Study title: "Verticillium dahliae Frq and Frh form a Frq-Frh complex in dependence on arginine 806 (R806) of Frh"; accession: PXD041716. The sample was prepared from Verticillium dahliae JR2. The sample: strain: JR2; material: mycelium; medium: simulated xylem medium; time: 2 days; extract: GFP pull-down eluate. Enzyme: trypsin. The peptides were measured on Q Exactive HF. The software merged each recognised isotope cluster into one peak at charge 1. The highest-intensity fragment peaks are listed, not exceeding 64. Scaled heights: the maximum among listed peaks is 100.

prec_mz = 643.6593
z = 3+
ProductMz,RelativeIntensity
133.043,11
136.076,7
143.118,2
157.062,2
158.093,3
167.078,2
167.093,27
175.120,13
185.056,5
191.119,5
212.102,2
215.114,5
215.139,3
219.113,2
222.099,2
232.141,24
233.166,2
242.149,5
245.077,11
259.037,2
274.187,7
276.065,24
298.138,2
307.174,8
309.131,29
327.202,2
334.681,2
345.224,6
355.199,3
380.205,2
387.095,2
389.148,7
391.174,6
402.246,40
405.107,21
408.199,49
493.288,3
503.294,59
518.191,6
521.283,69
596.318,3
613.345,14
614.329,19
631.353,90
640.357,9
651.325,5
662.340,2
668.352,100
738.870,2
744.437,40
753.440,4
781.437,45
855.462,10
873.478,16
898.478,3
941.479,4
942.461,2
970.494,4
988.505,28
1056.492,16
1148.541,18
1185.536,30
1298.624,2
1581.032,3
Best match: [Carbamidomethyl]-HNVLFIC[Carbamidomethyl]DEIQTGIGR (65%); or H[Carbamidomethyl]NVLFIC[Carbamidomethyl]DEIQTGIGR (10%); or something else (25%)
Observed mass: 1927.956 Da
Marked peaks, assuming the first: y1 175.120 | y2 232.141 | y3 345.224 | y4 402.246 | y5 503.294 | y6 631.353 | y7 744.437 | y8 873.478 | y9 988.505 | y10 1148.541 | b2 309.131 | b3 408.199 | b4 521.283 | b5 668.352 | b5 2+ 334.681 | b6 781.437 | b8 1056.492 | b9 1185.536 | b10 1298.624 | y1-NH3 158.093 | y2-NH3 215.114 | y6-H2O 613.345 | y6-NH3 614.329 | y6-H2O 2+ 307.174 | y8-H2O 855.462 | y9-H2O 970.494 | b3-NH3 391.174 | b5-NH3 651.325 | a1 167.093 | a3 380.205 | a4 493.288 | a5 640.357 | a6 753.440 | IQ internal 242.149 | DE internal 245.077 | C[Carbamidomethyl]D internal 276.065 | NVL internal 327.202 | C[Carbamidomethyl]DE-H2O internal 387.095 | IC[Carbamidomethyl]D internal 389.148 | C[Carbamidomethyl]DE internal 405.107 | IC[Carbamidomethyl]DE internal 518.191 | immonium C(cam) 133.043